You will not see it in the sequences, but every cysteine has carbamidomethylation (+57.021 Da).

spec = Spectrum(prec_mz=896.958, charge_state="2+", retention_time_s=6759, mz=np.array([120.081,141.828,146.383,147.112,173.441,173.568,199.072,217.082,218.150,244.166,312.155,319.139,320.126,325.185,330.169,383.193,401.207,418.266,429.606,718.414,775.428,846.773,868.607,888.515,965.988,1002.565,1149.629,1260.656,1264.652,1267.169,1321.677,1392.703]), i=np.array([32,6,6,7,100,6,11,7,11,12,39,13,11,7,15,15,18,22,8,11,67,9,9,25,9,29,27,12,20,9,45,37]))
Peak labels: 147.112 y1, 218.150 y2, 418.266 y4, 718.414 y7, 775.428 y8, 888.515 y9, 1002.565 y10, 1149.629 y11, 1264.652 y12, 1321.677 y13, 1392.703 y14, 217.082 b2, 330.169 b3, 401.207 b4, 199.072 b2-H2O, 312.155 b3-H2O, 383.193 b4-H2O, 320.126 internal GDF, 120.081 imm F
Peptide call: ESLAAGDFNLGSNVSLAK
Certainty: firm, 99%
Mods: none; Calculated mass: 1791.9003 Da; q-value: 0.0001; Neutral mass: 1791.901 Da; Residues whose order the peaks leave open: E1-S2, S12-V14, S15-L16

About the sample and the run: The sample was prepared from Mus musculus. Experimental condition: material: testis lysate; treatment: SLX/SLXL1 antibody immunoprecipitation. Proteolysis: trypsin. Note that fragmentation was by HCD.